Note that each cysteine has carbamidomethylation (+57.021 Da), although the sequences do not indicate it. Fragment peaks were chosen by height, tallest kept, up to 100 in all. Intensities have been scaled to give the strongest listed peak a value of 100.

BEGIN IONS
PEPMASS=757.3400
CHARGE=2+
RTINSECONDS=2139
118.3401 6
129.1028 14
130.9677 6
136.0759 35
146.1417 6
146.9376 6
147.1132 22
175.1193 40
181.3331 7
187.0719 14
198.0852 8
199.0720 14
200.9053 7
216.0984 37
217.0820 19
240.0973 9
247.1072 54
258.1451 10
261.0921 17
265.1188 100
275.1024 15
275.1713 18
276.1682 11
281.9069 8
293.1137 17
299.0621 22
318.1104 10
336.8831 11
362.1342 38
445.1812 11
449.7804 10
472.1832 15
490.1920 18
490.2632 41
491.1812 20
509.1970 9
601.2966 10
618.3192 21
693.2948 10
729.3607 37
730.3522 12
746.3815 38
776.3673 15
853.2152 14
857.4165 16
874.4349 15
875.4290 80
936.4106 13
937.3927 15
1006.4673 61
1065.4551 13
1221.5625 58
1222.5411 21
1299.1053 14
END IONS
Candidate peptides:
1. EYSQMQ(deam)QQNTQK	fairly high, 90%
PTMs: deamidation on Q6
Formula: C61H96N18O25S
Calculated mass: 1512.6515 Da
Precursor mass error: +9.2 ppm
Matched intensity: 62%
Bonds covered: 8 of 11
Protein match: PHD finger protein 10 (PHF10, Q8WUB8)
Precursor neutral mass: 1512.665 Da
Order taken from the database: E1-Y2, S3-Q4, N9-T10
Fragment assignments:
a2 265.1188
y7 875.4290
y8 1006.4673
y10 1221.5625
y4 490.2632
y6 746.3815
b3-H2O 362.1342
int SQ 216.0984
y6-NH3 729.3607
immonium Y 136.0759
y1 147.1132
y5 618.3192
b4-NH3 491.1812
y2 275.1713
b4-H2O 490.1920
int MQ(deam) 261.0921
b2 293.1137
y7-H2O 857.4165
b2-H2O 275.1024
y1-H2O 129.1028
y5-NH3 601.2966
y2-NH3 258.1451

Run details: The sample was taken from Homo sapiens. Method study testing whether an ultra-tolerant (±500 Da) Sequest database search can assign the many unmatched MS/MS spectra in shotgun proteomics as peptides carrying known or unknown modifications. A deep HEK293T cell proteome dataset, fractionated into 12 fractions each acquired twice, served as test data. Conditions of this sample: strain: HEK293T; material: cells; method: Q Exactive, data-dependent MS/MS. The digesting enzyme was trypsin. The peptide ions were fragmented by HCD.